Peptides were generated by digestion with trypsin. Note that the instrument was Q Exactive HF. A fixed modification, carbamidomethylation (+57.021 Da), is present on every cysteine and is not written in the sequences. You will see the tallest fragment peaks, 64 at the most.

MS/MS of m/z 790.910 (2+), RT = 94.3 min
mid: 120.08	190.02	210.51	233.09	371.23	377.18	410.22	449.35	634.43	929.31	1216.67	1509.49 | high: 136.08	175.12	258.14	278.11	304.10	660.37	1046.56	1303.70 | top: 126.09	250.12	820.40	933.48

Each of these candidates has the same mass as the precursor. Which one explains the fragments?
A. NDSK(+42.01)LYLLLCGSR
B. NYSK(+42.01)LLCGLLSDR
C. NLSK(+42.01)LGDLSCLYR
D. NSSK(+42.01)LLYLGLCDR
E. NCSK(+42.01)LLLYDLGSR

B, namely NYSK(+42.01)LLCGLLSDR. Looking at matched b and y ions, we get 1 for A, 9 for B, 1 for C, 1 for D and 1 for E.

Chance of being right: 0.99
Peak assignments:
126.09  imm K(ac)-NH3
136.08  imm Y
175.12  y1
250.12  a2
258.14  SK(+42.01) internal
278.11  b2
371.23  SK(+42.01)L internal
377.18  y3
660.37  y6
820.40  y7
933.48  y8
1046.56  y9
1216.67  y10
1303.70  y11